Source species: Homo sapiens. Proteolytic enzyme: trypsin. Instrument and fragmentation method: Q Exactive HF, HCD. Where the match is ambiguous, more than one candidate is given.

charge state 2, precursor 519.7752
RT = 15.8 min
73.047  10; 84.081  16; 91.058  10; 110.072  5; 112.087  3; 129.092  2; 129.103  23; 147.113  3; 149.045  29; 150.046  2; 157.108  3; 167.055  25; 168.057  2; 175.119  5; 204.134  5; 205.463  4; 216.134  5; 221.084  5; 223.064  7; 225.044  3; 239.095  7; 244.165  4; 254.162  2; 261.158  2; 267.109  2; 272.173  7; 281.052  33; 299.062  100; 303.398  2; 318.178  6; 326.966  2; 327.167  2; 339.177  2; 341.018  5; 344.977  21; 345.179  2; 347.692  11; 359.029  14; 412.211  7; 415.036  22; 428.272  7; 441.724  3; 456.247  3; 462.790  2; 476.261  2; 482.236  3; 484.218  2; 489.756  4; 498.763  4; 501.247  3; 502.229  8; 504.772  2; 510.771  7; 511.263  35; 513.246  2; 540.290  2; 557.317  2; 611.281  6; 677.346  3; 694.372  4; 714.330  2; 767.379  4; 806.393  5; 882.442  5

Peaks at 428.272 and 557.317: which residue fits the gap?
The gap amounts to 129.045; the matching residue is glutamate (E) at residue mass 129.043.

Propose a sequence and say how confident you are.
{"SKEHERPR": "99%"}

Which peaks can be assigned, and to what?
175.119 is y1 +R; 272.173 is y2 +P; 428.272 is y3 +R; 557.317 is y4 +E; 694.372 is y5 +H; 347.692 is y5++; 412.211 is y6++ +E; 476.261 is y7++ +K; 216.134 is b2 +SK; 345.179 is b3 +E; 482.236 is b4 +H; 611.281 is b5 +E; 767.379 is b6 +R; 157.108 is y1-H2O; 254.162 is y2-H2O; 540.290 is y4-NH3; 677.346 is y5-NH3; 339.177 is y5-NH3++; 806.393 is y6-NH3; 327.167 is b3-H2O; 510.771 is p-H2O++; 511.263 is p-NH3++; 84.081 is immonium K-NH3; 110.072 is immonium H; 112.087 is immonium R-NH3

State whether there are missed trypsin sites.
1 found, after K2.

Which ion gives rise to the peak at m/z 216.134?
The ion observed at m/z 216.134 is b2. It represents the first 2 residues (SK), charge 1+.

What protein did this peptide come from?
Protein flightless-1 homolog (FLII, Q13045), residues 1233 to 1240.